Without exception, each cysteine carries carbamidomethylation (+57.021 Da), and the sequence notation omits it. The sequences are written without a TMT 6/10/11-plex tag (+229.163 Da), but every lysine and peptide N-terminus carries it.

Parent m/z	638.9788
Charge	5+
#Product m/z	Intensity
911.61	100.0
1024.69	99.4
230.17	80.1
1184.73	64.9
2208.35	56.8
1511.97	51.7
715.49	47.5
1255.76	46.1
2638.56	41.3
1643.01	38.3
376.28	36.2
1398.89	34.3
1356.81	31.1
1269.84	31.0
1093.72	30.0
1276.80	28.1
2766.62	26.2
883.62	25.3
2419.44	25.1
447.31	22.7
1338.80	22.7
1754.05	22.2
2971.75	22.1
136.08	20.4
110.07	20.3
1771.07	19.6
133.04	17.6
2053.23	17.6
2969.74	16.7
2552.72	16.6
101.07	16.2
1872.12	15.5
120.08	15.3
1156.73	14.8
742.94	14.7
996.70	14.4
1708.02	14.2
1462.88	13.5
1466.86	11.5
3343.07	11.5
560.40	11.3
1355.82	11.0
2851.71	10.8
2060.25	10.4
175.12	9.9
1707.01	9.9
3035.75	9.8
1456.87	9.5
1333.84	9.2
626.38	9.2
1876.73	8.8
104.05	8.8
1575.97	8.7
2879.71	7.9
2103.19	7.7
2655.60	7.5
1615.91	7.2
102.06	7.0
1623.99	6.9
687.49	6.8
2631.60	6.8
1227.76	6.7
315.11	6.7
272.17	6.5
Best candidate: AGKPVICATQMLESM(+15.99)IKKPR
How sure: 98%
Also possible: none
Modified residues: oxidation on M15
Mass error: +0.0 ppm
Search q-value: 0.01
From protein: Pyruvate kinase PKM (PKM, P14618)
Protein positions: 320-339
Residues whose order the peaks leave open: A1-K3, P4-V5, S14-K18
Peak annotations: immonium Q = 101.07, immonium E = 102.06, immonium M = 104.05, immonium C(cam) = 133.04, y1 = 175.12, cleaved tag = 230.17, y2 = 272.17, a3 = 687.49, b3 = 715.49, b10^2+ = 742.94, a5 = 883.62, b5 = 911.61, a6 = 996.70, b6 = 1024.69, a7 = 1156.73, b7 = 1184.73, a8 = 1227.76, b8 = 1255.76, y7-CH4SO = 1269.84, y7 = 1333.84, b9-H2O = 1338.80, b9 = 1356.81, y8-CH4SO = 1398.89, y8 = 1462.88, b10-H2O = 1466.86, y9-CH4SO = 1511.97, y9 = 1575.97, b11 = 1615.91, y10-CH4SO = 1643.01, y10 = 1707.01, y10 M+1 = 1708.02, y11-CH4SO = 1771.07, y12-CH4SO = 1872.12, y14-CH4SO = 2103.19

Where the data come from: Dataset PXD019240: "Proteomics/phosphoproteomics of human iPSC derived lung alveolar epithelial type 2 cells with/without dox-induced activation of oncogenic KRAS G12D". In terms of species, the sample is from Homo sapiens. The sample: strain: iPSC line with NKX2-1 GFP and SFTPC tdTomato reporters; material: iPSC-derived alveolar epithelial type 2 cells; genotype: doxycycline-inducible KRAS G12D in AAVS1; extract: whole proteome; tmt mix: doxycycline vs vehicle. The proteins underwent trypsin digestion. Spectra were acquired on Q Exactive HF-X. Charge deconvolution was applied to those fragments whose charge was readable.